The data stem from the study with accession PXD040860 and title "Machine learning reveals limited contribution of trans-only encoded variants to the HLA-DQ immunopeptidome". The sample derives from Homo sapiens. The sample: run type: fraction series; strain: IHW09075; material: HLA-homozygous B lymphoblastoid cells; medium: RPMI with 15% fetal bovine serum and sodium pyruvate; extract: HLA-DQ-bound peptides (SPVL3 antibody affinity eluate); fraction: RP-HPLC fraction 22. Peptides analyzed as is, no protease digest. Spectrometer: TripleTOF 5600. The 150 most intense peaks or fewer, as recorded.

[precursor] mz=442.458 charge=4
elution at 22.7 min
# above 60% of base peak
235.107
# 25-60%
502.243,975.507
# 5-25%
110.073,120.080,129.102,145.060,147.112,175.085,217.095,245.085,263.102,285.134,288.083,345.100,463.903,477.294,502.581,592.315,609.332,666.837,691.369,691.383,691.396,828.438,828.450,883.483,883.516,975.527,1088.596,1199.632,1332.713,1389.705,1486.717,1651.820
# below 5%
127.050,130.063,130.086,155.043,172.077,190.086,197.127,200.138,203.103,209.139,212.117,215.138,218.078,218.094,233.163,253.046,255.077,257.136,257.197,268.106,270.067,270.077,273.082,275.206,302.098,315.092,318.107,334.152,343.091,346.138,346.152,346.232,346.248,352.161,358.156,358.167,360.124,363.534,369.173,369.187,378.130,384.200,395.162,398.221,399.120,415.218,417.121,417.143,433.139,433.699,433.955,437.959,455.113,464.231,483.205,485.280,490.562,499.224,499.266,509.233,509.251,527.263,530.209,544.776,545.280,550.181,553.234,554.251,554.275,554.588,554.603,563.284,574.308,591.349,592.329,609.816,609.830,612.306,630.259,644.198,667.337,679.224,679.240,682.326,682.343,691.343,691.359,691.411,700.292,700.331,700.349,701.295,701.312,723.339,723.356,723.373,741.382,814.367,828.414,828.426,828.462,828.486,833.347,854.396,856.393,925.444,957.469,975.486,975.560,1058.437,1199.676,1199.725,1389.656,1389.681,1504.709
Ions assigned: 235.107 is a2, 975.507 is y8, 502.243 is y13 3+, 1088.596 is y9, 263.102 is b2, 120.080 is immonium F, 828.438 is y7, 1199.632 is y10-H2O, 285.134 is int FH, 1486.717 is y13-H2O, 609.332 is y10 2+, 129.102 is y1-H2O, 666.837 is y11 2+, 691.383 is y6, 502.581 is y13 3+ 13C, 463.903 is y12 3+, 288.083 is int DGD, 245.085 is b2-H2O, 1651.820 is y14, 592.315 is y5, 110.073 is immonium H, 477.294 is y4, 147.112 is y1, 352.161 is int HVD, 499.224 is int FHVD, 378.130 is b3, 257.136 is int FH-CO, 275.206 is y2, 302.098 is int GDE, 1389.681 is y12, 130.086 is y1-NH3, 200.138 is int AK, 346.248 is y3, 417.121 is int DGDE, 609.830 is y10 2+ 13C, 550.181 is b5, 398.221 is int IFH, 437.959 is precursor-H2O 4+, 464.231 is y12 3+ 13C, 384.200 is int FHV, 417.143 is b4-H2O, 483.205 is int HVDM, 363.534 is y9 3+, 360.124 is b3-H2O, 358.167 is int DEI, 667.337 is y11 2+ 13C, 1058.437 is b9-H2O, 257.197 is y2-H2O, 574.308 is y5-H2O, 527.263 is int EIFH, 679.224 is b6, 1504.709 is y13
Possible sequences:
1. DFDGDEIFHVDMAKK 0.99
PTMs: none
Formula: C78H115N19O26S
Theoretical neutral mass: 1765.7981 Da
Share of listed intensity explained: 65%
Backbone bonds with an ion: 14 of 14
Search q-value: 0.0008
Order taken from the database: none